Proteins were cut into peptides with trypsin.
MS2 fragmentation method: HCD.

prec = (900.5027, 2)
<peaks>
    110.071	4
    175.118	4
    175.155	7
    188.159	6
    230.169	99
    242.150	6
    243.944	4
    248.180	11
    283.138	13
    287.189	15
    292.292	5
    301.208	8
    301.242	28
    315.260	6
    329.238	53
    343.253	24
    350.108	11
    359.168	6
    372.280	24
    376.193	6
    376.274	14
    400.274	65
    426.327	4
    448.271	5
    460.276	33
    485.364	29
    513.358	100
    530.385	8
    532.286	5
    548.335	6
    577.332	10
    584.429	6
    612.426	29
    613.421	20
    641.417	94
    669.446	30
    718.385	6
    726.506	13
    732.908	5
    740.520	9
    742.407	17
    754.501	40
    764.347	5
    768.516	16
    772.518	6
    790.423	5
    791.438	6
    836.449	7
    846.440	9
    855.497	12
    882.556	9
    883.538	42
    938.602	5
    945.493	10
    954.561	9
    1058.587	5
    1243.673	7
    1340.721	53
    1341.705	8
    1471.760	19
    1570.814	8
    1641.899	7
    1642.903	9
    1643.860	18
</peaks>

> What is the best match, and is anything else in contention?
[+229.1629]-VMPNAIVQSVGVSGGR (secure)

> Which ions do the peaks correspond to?
y1 at 175.118, intact tag at 230.169, int PNA at 283.138, a1 at 301.242, b1 at 329.238, y4-NH3 at 359.168, y4 at 376.193, b2 at 460.276, y6 at 532.286, y8 at 718.385, b5 at 742.407, y9 at 846.440, b6 at 855.497, y10 at 945.493, b7 at 954.561, y11 at 1058.587, y13 at 1243.673, y14 at 1340.721, y15 at 1471.760

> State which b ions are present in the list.
b1, b2, b5, b6 and b7.

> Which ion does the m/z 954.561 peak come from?
The ion b7 gives the peak at m/z 954.561; it corresponds to the first 7 residues (VMPNAIV), charge 1+.

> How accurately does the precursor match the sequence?
Since the calculated m/z is 900.5036, the error works out to -1.0 ppm.

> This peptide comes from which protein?
Apoptosis-inducing factor 1, mitochondrial (Aifm1, Q9Z0X1, Mus musculus), residues 362 to 377 (not unique: other genes encoding it, 1).